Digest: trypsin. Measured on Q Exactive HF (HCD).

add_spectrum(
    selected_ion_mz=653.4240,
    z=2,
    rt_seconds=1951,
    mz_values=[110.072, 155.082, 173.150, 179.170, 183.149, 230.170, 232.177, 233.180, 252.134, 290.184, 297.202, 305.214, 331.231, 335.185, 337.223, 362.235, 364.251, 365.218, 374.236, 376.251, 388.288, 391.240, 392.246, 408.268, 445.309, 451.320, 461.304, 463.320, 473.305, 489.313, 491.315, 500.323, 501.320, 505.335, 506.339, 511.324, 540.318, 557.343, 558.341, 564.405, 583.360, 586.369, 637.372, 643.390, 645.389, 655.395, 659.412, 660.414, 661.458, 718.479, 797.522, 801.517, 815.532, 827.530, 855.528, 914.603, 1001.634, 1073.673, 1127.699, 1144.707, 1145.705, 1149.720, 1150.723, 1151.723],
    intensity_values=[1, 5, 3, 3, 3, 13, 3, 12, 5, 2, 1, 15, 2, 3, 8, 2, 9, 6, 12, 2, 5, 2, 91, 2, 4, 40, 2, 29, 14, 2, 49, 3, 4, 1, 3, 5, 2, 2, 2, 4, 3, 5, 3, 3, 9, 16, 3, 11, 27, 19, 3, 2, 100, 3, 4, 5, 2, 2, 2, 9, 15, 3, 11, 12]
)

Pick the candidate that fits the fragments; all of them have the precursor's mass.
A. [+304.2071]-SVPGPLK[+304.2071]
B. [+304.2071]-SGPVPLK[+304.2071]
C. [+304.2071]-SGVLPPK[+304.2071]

It is A, [+304.2071]-SVPGPLK[+304.2071]. Ion types: b and y; matched: 11 for A, 7 for B and 4 for C.

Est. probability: 99%
Peak assignments: 155.082 is internal-PG, 252.134 is internal-PGP, 305.214 is intact tag, 364.251 is a_1, 365.218 is internal-PGPL, 392.246 is b_1, 408.268 is y_5^2, 451.320 is y_1, 463.320 is a_2, 473.305 is b_2-H2O, 491.315 is b_2, 564.405 is y_2, 645.389 is b_4, 661.458 is y_3, 718.479 is y_4, 815.532 is y_5, 827.530 is a_6, 855.528 is b_6, 914.603 is y_6